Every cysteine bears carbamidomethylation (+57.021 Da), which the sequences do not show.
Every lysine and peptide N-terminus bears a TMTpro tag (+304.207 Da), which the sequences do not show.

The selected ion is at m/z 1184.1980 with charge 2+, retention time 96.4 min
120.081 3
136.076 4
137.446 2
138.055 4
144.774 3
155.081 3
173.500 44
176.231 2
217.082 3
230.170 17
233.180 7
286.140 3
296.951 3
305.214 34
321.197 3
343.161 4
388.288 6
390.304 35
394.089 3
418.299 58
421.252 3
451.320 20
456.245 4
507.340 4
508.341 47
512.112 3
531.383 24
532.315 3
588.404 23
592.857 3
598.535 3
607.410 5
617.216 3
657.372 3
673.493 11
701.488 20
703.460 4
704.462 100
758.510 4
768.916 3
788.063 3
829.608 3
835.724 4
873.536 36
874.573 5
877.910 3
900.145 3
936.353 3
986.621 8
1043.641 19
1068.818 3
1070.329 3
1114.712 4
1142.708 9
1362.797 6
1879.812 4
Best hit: ILGLGDLGVYGMGIPVGK
Match probability: 0.99
Modifications: only the fixed ones | Theoretical neutral mass: 2366.3893 Da | Precursor error: -3.3 ppm | Share of listed intensity explained: 74% | Source protein: Malic enzyme (Me2, A0A0G2K502) | Position in protein: 180-197 | Taxon: Rattus norvegicus | Neutral mass: 2366.381 Da
Peak annotations: y4 at 704.46, b1 at 418.30, y2 at 508.34, b6 at 873.54, a1 at 390.30, cleaved tag at 305.21, b2 at 531.38, b3 at 588.40, y1 at 451.32, b4 at 701.49, b8 at 1043.64, a4 at 673.49, b9 at 1142.71, b7 at 986.62, b11 at 1362.80, y3 at 607.41, y6 at 874.57, immonium Y at 136.08, a9 at 1114.71, b5 at 758.51, int(GLGD) at 343.16, int(LGD) at 286.14

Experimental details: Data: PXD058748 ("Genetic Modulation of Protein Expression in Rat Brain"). Species sampled: Rattus norvegicus. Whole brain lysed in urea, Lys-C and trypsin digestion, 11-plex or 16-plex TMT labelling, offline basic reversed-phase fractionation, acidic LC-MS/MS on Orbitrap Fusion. The protein sample was treated with trypsin for digestion. Fragmentation by HCD; spectra measured on Orbitrap Fusion.